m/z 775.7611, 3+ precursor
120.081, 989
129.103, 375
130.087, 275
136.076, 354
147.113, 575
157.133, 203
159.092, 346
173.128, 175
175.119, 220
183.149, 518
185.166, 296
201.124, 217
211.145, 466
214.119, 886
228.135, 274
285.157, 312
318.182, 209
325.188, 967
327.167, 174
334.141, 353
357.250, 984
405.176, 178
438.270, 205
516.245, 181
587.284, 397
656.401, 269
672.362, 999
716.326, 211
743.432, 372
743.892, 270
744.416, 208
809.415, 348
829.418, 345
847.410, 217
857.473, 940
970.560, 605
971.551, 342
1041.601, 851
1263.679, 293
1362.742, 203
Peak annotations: 147.113 -> y1 | 357.250 -> y3 | 656.401 -> y6 | 743.432 -> y7 | 857.473 -> y8 | 970.560 -> y9 | 1041.601 -> y10 | 334.141 -> b3 | 405.176 -> b4 | 129.103 -> y1-H2O | 130.087 -> y1-NH3 | 716.326 -> b7-H2O | 829.418 -> b8-H2O | 173.128 -> SI-CO internal | 183.149 -> IP-CO internal | 201.124 -> SI internal | 211.145 -> IP internal | 228.135 -> IN internal | 325.188 -> PIN internal | 438.270 -> IPIN internal | 120.081 -> Imm-F
Best match: FADALESIPINLALNSGLEPIK (highly likely, 90%)
Modifications: none | Mass error: -0.6 ppm | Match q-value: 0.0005 | Residues whose order the peaks leave open: F1-D3, L5-L12, G17-E19, P20-I21

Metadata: Source organism: Trypanosoma brucei. Sample conditions: material: cells; time: bloodstream form. The digestion used trypsin. The experiment used Q Exactive as its mass spectrometer. Fragments with a clear isotope pattern were recalculated as singly charged ions.